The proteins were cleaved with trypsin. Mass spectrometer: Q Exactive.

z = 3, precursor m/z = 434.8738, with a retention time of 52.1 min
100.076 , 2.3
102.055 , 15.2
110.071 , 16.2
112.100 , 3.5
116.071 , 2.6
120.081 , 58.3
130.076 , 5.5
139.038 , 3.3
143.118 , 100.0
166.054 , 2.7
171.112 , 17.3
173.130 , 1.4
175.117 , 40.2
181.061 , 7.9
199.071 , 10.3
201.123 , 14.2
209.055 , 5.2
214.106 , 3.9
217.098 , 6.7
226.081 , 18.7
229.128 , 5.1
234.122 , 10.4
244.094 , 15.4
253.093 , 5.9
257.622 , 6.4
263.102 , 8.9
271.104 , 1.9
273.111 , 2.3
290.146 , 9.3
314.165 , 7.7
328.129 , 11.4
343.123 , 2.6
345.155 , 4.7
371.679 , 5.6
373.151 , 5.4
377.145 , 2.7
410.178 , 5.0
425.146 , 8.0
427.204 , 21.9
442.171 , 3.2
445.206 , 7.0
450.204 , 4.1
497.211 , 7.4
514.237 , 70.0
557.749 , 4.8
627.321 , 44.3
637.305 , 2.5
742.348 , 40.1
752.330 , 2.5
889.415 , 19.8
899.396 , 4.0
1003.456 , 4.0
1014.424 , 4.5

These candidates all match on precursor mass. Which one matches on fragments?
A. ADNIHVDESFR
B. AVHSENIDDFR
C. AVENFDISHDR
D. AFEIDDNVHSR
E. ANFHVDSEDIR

Result: C, AVENFDISHDR.

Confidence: 99%
Peak assignments: 102.055 (imm(E)), 110.071 (imm(H)), 120.081 (imm(F)), 143.118 (a2), 171.112 (b2), 173.130 (IS-CO internal), 175.117 (y1), 201.123 (IS internal), 214.106 (y3(2+)), 226.081 (EN-H2O internal), 244.094 (EN internal), 253.093 (HD internal), 257.622 (y4(2+)), 263.102 (FD internal), 290.146 (y2), 314.165 (y5(2+)), 371.679 (y6(2+)), 377.145 (NFD internal), 410.178 (y3-NH3), 427.204 (y3), 445.206 (y7(2+)), 497.211 (y4-NH3), 514.237 (y4), 557.749 (y9-H2O(2+)), 627.321 (y5), 742.348 (y6), 889.415 (y7), 1003.456 (y8)